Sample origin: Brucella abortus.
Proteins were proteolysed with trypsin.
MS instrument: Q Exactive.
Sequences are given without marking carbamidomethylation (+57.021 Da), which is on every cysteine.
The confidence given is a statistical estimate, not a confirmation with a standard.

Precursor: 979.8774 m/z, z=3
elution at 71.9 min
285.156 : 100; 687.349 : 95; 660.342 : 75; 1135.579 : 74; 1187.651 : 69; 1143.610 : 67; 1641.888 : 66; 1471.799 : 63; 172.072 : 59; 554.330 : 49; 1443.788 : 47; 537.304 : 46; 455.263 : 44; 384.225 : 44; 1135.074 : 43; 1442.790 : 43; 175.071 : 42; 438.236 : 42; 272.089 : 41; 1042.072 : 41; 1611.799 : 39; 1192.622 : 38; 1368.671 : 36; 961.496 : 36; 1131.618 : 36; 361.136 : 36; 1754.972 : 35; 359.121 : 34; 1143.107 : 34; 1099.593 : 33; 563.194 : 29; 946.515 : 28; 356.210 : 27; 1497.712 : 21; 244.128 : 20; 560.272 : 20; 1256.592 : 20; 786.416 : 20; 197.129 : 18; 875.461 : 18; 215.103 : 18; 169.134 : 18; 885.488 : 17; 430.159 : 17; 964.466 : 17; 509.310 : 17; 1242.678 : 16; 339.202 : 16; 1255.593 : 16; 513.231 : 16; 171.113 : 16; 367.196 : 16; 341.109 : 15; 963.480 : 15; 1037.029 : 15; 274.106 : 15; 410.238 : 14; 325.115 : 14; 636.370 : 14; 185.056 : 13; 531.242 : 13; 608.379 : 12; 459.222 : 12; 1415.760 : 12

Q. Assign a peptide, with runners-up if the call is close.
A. GNLVAVVSN[Deamidated]GTAVLGLGNIGALASKPVMEGK (prob. 98%)

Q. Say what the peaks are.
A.
m/z 169.134: internal PV-CO
m/z 171.113: internal VA
m/z 172.072: b2
m/z 197.129: internal PV
m/z 274.106: internal N[Deamidated]GT
m/z 285.156: b3
m/z 361.136: internal SN[Deamidated]GT
m/z 367.196: b4-NH3
m/z 384.225: b4
m/z 438.236: y8++
m/z 455.263: b5
m/z 537.304: b6-NH3
m/z 554.330: b6
m/z 636.370: b7-NH3
m/z 660.342: y6
m/z 875.461: y8
m/z 946.515: y9
m/z 1042.072: y22++
m/z 1099.593: y23++
m/z 1143.107: y24++
m/z 1143.610: y24++ 13C
m/z 1187.651: y12
m/z 1471.799: y15
m/z 1641.888: y17
m/z 1754.972: y18

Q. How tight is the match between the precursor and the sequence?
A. The expected m/z is 979.8741, making the error +3.4 ppm.

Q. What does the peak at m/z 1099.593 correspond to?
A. For m/z 1099.593, the assignment is y23++: the last 23 residues (NGTAVLGLGNIGALASKPVMEGK), charge 2+.

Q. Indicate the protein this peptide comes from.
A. MaeB, NADP-dependent malic enzyme (maeB, Q57DB2), residues 73 to 103.